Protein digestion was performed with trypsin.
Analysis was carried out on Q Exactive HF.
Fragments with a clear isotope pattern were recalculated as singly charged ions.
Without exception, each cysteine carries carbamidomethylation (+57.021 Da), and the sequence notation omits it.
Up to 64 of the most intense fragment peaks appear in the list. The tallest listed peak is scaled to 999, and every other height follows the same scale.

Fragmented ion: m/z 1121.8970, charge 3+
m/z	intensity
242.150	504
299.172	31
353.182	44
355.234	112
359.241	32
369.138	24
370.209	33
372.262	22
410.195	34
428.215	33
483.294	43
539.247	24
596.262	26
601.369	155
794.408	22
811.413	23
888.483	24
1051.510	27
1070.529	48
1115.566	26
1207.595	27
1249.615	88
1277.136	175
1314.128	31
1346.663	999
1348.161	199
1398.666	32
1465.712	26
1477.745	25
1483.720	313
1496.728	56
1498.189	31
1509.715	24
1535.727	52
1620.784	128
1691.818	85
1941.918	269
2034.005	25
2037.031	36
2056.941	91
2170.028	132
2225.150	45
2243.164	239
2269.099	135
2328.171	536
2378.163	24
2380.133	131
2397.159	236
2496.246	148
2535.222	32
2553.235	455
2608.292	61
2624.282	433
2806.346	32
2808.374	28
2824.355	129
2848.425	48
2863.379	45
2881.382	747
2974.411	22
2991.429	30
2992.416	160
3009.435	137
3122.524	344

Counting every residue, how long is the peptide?
A total of 31 residues.

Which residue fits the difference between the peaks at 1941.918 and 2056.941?
A difference of 115.023 is observed; it matches aspartate (D), residue mass 115.027.

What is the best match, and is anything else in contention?
LQLQGEAAGVQVIDSYAHHPTEMTADLEAIR
Reliability: very high

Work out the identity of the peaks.
b2 = 242.15, internal LQG = 299.17, b3 = 355.23, y3 = 359.24, internal QLQ = 370.21, internal LQGE = 428.22, b4 = 483.29, y5 = 601.37, b8-17 = 794.41, y8 = 888.48, y11 = 1249.62, y23^2 = 1277.14, y12 = 1346.66, y25^2 = 1348.16, y13-18 = 1465.71, y13 = 1483.72, y14 = 1620.78, y15 = 1691.82, y17 = 1941.92, y18 = 2056.94, y19 = 2170.03, y20 = 2269.10, y21-17 = 2380.13, y21 = 2397.16, y22 = 2496.25, y23-18 = 2535.22, y23 = 2553.24, y24 = 2624.28, y26-18 = 2806.35, y26 = 2824.36, y27-18 = 2863.38, y27 = 2881.38, y28-18 = 2991.43, y28-17 = 2992.42, y28 = 3009.44, y29 = 3122.52

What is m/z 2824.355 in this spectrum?
m/z 2824.355 is y26: the last 26 residues (EAAGVQVIDSYAHHPTEMTADLEAIR), charge 1+.